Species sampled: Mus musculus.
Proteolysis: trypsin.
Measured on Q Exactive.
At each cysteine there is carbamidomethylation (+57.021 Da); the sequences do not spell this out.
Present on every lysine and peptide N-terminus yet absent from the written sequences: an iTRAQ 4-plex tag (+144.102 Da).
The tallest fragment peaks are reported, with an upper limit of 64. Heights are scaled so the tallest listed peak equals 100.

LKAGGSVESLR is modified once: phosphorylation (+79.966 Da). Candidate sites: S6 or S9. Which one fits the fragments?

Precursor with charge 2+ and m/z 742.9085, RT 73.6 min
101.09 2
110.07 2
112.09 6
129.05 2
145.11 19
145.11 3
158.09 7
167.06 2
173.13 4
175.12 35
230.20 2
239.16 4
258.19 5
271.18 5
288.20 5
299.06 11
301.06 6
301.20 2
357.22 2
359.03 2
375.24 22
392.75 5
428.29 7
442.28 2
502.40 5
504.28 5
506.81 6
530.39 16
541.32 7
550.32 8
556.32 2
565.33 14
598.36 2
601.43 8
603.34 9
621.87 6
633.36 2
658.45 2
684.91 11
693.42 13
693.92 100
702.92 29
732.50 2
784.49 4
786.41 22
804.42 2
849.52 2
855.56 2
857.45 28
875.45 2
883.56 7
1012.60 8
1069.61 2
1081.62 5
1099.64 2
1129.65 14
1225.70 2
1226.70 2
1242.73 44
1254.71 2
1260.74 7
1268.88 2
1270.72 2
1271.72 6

The ion evidence from y3 at 375.24, y4 at 504.28 and y5 at 603.34 matches a modified S6 and not a modification on S9. Modified at S6: LKAGGS(ph)VESLR.

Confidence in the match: firm
Peak identities: y1 at 175.12, y2 at 288.20, y3 at 375.24, y4 at 504.28, y5 at 603.34, b1 at 258.19, b2 at 530.39, b3 at 601.43, b4 at 658.45, y1-17 at 158.09, y2-17 at 271.18, y3-18 at 357.22, y8-98 at 786.41, y9-98 at 857.45, y10-98 at 1129.65, y10-98^2 at 565.33, b6-98 at 784.49, b6-98^2 at 392.75, b7-98 at 883.56, b7-98^2 at 442.28, b8-98 at 1012.60, b8-98^2 at 506.81, b9-98 at 1099.64, b9-98^2 at 550.32, a1 at 230.20, a2 at 502.40, parent-98^2 at 693.92, immonium R-17 at 112.09, tag ion at 145.11